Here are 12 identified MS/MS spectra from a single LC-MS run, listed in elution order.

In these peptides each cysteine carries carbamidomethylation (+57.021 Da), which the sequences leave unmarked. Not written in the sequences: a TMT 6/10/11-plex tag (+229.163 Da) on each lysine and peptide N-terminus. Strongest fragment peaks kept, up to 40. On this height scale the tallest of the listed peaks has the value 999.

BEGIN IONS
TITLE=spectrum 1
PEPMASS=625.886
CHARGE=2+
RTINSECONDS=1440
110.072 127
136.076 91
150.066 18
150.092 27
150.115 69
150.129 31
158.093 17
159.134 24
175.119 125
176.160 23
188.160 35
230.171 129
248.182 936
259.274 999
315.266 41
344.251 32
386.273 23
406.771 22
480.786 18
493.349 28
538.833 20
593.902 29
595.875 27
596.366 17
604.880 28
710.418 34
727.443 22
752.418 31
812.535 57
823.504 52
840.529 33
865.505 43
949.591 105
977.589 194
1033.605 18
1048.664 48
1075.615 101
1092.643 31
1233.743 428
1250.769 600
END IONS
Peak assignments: 175.119 [y1 +R], 752.418 [y7], 865.505 [y8 +I], 386.273 [b1 +R], 727.443 [b5], 840.529 [b6 +L], 977.589 [b7 +H], 538.833 [b8++ +V], 158.093 [y1-NH3], 710.418 [b5-NH3], 823.504 [b6-NH3], 480.786 [b7-NH3++], 812.535 [a6], 949.591 [a7], 1250.769 [parent], 110.072 [imm(H)], 230.171 [intact tag]
Likeliest peptide: RIGGNLHVR
Match confidence: high, 99%
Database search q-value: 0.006
Source protein: Protein-arginine kinase activator protein (mcsA, P37569)
Precursor neutral mass: 1249.757 Da

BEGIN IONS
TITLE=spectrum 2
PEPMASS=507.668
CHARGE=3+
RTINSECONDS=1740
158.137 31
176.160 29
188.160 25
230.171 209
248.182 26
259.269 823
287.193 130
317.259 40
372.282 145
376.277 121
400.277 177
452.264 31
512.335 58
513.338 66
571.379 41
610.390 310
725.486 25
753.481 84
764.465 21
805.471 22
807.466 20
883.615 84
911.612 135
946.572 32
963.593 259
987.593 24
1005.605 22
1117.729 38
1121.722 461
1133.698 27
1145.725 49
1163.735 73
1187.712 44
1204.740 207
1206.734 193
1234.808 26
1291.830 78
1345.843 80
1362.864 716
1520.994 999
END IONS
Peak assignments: 376.277 [y1 +K], 513.338 [y2 +H], 610.390 [y3 +P], 1121.722 [y6 +PGK], 1234.808 [y7 +I], 287.193 [b1 +G], 400.277 [b2 +I], 911.612 [b5 +PGK], 1145.725 [b7 +PH], 372.282 [a2], 883.615 [a5], 1117.729 [a7], 1520.994 [parent], 230.171 [intact tag]
Likeliest peptide: GIPGKPHK
Match confidence: high, 99%
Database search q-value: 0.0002
Source protein: Spore coat protein F-like protein YhcQ (yhcQ, P54601)
Precursor neutral mass: 1519.982 Da

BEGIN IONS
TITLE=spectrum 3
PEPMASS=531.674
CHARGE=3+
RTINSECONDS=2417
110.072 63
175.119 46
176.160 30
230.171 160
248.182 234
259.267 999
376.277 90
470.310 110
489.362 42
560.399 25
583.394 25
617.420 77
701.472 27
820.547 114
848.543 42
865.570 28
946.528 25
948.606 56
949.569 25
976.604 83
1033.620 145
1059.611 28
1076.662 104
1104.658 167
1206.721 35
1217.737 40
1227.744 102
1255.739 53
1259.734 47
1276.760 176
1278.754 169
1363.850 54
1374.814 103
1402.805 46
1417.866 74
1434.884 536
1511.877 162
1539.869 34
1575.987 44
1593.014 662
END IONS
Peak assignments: 376.277 [y1 +K], 489.362 [y2 +I], 560.399 [y3 +A], 617.420 [y4 +G], 949.569 [y7 +GFQ], 701.472 [b3 +GKG], 848.543 [b4 +F], 976.604 [b5 +Q], 1033.620 [b6 +G], 1104.658 [b7 +A], 1217.737 [b8 +I], 820.547 [a4], 948.606 [a5], 1076.662 [a7], 1593.014 [parent], 230.171 [intact tag]
Likeliest peptide: GKGFQGAIK
Match confidence: high, 99%
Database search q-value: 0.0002
Source protein: Large ribosomal subunit protein uL3 (rplC, P42920)
Precursor neutral mass: 1592.000 Da

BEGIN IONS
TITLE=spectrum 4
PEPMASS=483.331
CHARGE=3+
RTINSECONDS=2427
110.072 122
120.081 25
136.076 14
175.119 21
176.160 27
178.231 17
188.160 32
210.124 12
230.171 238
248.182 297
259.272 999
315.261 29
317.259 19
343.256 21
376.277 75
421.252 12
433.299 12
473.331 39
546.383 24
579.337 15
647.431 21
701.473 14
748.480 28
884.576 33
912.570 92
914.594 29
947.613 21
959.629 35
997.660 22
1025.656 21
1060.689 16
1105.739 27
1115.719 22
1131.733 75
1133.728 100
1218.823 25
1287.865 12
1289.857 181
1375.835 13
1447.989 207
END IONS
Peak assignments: 376.277 [y1 +K], 546.383 [y3 +GI], 647.431 [y4 +T], 748.480 [y5 +T], 1105.739 [y6 +K], 343.256 [b1 +L], 959.629 [b5], 315.261 [a1], 1447.989 [parent], 230.171 [intact tag]
Likeliest peptide: LKTTGIK
Match confidence: fairly high, 90%
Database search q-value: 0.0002
Source protein: DNA polymerase III subunit tau (dnaX, P09122)
Precursor neutral mass: 1446.971 Da

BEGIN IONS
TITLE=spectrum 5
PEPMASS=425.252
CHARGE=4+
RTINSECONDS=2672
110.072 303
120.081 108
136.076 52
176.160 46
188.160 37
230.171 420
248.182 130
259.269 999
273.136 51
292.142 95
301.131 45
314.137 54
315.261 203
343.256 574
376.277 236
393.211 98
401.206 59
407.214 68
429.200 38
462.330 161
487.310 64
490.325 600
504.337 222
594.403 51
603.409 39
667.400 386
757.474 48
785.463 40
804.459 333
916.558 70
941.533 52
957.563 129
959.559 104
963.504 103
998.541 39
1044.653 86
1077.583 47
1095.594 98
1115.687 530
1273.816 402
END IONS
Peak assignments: 376.277 [y1 +K], 504.337 [y2 +Q], 667.400 [y3 +Y], 804.459 [y4 +H], 998.541 [y6 +GH], 1095.594 [y7 +P], 343.256 [b1 +L], 490.325 [b2 +F], 603.409 [b3 +I], 487.310 [y2-NH3], 315.261 [a1], 462.330 [a2], 273.136 [int. HY-CO], 292.142 [int. PGH], 301.131 [int. HY], 429.200 [int. PGHH], 110.072 [imm(H)], 120.081 [imm(F)], 136.076 [imm(Y)], 230.171 [intact tag]
Likeliest peptide: LFIPGHHYQK
Match confidence: high, 99%
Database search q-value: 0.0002
Source protein: Quinolinate synthase (nadA, Q9KWZ1)
Precursor neutral mass: 1696.979 Da

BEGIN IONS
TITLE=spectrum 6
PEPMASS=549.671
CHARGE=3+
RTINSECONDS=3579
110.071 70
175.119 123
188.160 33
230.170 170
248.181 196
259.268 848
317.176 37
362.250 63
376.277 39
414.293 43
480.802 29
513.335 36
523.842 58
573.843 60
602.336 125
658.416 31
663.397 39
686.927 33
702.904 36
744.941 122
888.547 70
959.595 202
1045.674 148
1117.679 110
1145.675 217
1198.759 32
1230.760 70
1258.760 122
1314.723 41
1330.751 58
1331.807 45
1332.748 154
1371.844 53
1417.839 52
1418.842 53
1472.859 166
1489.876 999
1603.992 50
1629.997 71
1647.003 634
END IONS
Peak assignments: 175.119 [y1 +R], 1045.674 [y6], 602.336 [b4], 959.595 [b5 +K], 1145.675 [b6 +W], 1258.760 [b7 +I], 1371.844 [b8 +L], 1117.679 [a6], 1230.760 [a7], 1647.003 [parent], 230.170 [intact tag]
Likeliest peptide: SVADKWILTR
Match confidence: high, 99%
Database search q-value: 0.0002
Source protein: Valine--tRNA ligase (valS, Q05873)
Precursor neutral mass: 1645.991 Da

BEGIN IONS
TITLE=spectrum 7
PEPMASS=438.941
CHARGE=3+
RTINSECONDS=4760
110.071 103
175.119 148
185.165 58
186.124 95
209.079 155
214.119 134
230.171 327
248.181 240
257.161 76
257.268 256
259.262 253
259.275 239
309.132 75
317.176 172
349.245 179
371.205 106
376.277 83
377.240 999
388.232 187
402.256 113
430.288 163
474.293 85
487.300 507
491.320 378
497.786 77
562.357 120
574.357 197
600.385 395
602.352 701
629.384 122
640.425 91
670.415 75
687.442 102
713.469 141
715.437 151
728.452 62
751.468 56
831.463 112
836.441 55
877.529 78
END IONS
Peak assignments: 175.119 [y1 +R], 388.232 [y3 +NV], 487.300 [y4 +V], 600.385 [y5 +L], 713.469 [y6 +L], 377.240 [b1 +F], 474.293 [b2 +P], 602.352 [b3 +Q], 715.437 [b4 +L], 257.161 [y2-NH3], 371.205 [y3-NH3], 349.245 [a1], 574.357 [a3], 687.442 [a4], 186.124 [int. VN-CO], 214.119 [int. VN], 230.171 [intact tag]
Likeliest peptide: FPQLLVNVR
Match confidence: high, 99%
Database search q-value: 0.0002
Source protein: Phosphoglucosamine mutase (glmM, O34824)
Precursor neutral mass: 1313.801 Da

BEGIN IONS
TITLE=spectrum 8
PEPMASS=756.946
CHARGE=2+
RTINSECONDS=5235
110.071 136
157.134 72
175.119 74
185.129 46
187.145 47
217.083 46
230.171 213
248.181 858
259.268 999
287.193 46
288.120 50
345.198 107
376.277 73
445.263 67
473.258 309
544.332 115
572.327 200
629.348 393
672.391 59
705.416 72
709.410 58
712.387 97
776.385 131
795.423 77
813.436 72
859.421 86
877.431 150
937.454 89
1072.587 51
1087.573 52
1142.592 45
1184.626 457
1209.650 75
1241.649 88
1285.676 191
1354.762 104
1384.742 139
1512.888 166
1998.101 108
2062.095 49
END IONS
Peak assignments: 376.277 [y1 +K], 709.410 [y4 +FGE], 287.193 [b1 +G], 705.416 [b5], 544.332 [y3-H2O], 1209.650 [y9-NH3], 1512.888 [parent], 230.171 [intact tag]
Likeliest peptide: GIFASVFGEK
Match confidence: fairly high, 90%
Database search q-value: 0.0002
Source protein: Galactokinase (galK, P39574)
Precursor neutral mass: 1511.877 Da

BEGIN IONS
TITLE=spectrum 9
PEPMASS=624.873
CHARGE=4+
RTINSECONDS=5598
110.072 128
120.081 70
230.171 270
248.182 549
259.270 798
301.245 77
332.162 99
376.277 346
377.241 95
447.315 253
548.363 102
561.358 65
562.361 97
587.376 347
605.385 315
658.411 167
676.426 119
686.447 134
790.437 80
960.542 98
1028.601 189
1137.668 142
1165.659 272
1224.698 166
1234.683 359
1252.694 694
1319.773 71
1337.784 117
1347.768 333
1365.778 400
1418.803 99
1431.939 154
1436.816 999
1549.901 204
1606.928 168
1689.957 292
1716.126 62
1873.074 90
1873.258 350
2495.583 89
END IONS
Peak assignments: 376.277 [y1 +K], 447.315 [y2 +A], 548.363 [y3 +T], 605.385 [y4 +G], 676.426 [y5 +A], 377.241 [b1 +F], 587.376 [b3 +PL], 686.447 [b4 +V], 1028.601 [b8], 1165.659 [b9 +H], 1252.694 [b10 +S], 1365.778 [b11 +I], 1436.816 [b12 +A], 1549.901 [b13 +I], 1606.928 [b14 +G], 658.411 [y5-H2O], 1234.683 [b10-H2O], 1347.768 [b11-H2O], 1418.803 [b12-H2O], 1689.957 [b15-H2O], 1137.668 [a9], 1224.698 [a10], 1337.784 [a11], 110.072 [imm(H)], 120.081 [imm(F)], 230.171 [intact tag]
Likeliest peptide: FPLVLGGDHSIAIGTLAGTAK
Match confidence: high, 99%
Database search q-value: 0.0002
Source protein: Arginase (rocF, P39138)
Precursor neutral mass: 2495.463 Da

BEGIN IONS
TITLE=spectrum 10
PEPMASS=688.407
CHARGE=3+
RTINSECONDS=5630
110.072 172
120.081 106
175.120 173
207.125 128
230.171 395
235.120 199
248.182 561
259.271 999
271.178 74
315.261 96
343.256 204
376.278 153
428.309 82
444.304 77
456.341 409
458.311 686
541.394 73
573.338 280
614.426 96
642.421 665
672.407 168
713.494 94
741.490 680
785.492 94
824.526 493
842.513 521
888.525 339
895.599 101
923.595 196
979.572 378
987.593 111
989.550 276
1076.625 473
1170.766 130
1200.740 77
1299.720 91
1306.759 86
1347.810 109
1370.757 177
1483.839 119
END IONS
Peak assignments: 175.120 [y1 +R], 458.311 [y4 +AVL], 573.338 [y5 +D], 672.407 [y6 +V], 785.492 [y7 +I], 842.513 [y8 +G], 979.572 [y9 +H], 1076.625 [y10 +P], 343.256 [b1 +I], 456.341 [b2 +L], 642.421 [b3 +W], 741.490 [b4 +V], 888.525 [b5 +M[Oxidation]], 987.593 [b6 +V], 271.178 [y2-NH3], 824.526 [b5-CH4SO], 923.595 [b6-CH4SO], 315.261 [a1], 614.426 [a3], 713.494 [a4], 207.125 [int. PH-CO], 235.120 [int. PH], 110.072 [imm(H)], 230.171 [intact tag]
Likeliest peptide: ILWVM[Oxidation]VPHGIVDAVLR
Match confidence: high, 99%
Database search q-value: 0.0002
Source protein: Putative 6-phosphogluconate dehydrogenase YqeC (yqeC, P54448)
Precursor neutral mass: 2062.199 Da

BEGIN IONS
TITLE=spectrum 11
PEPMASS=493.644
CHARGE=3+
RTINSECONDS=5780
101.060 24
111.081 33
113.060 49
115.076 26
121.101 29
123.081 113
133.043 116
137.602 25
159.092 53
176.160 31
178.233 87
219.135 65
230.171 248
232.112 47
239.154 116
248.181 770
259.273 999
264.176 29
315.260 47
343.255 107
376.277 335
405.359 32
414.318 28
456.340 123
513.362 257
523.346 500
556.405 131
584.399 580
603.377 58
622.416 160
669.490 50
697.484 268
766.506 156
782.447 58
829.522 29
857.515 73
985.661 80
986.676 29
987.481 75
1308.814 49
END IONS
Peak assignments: 376.277 [y1 +K], 523.346 [y2 +F], 622.416 [y3 +V], 782.447 [y4 +C], 343.255 [b1 +L], 456.340 [b2 +L], 513.362 [b3 +G], 584.399 [b4 +A], 697.484 [b5 +L], 857.515 [b6 +C], 315.260 [a1], 556.405 [a4], 669.490 [a5], 829.522 [a6], 133.043 [imm(C(cam))], 230.171 [intact tag]
Likeliest peptide: LLGALCVFK
Match confidence: high, 99%
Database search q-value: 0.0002
Source protein: Putative sigma L-dependent transcriptional regulator YqiR (yqiR, P54529)
Precursor neutral mass: 1477.910 Da

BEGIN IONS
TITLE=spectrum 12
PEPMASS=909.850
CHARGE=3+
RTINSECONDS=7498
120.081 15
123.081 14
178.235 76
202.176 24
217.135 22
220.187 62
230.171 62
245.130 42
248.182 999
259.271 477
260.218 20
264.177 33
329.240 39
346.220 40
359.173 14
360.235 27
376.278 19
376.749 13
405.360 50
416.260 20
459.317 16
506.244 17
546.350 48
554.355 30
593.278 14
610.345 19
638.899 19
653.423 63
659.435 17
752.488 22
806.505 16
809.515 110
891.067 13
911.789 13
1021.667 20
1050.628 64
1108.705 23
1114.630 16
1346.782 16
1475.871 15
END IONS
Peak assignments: 376.278 [y1 +K], 610.345 [y3 +SM[Oxidation]], 1114.630 [y7], 329.240 [b1 +V], 554.355 [b4 +PAG], 653.423 [b5 +V], 752.488 [b6 +V], 809.515 [b7 +G], 1021.667 [b9 +VI], 1108.705 [b10 +S], 459.317 [y2-CH4SO], 546.350 [y3-CH4SO], 659.435 [y4-CH4SO], 806.505 [y5-CH4SO], 1050.628 [y7-CH4SO], 120.081 [imm(F)], 230.171 [intact tag]
Likeliest peptide: VPAGVVGVISPFNFPFFLSM[Oxidation]K
Match confidence: fairly high, 90%
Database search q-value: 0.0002
Source protein: Benzaldehyde dehydrogenase YfmT (yfmT, O06478)
Precursor neutral mass: 2726.528 Da

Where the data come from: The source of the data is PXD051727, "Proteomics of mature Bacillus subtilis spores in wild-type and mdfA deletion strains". Species: Bacillus subtilis PY79. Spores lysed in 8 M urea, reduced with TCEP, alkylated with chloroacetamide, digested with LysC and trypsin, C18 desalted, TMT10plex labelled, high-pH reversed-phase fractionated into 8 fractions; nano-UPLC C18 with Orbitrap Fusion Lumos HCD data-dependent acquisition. Recorded for this sample: strain: PY79; material: mature spores; extract: high pH reversed-phase peptide fraction; fraction: 8. Cleavage enzyme: trypsin.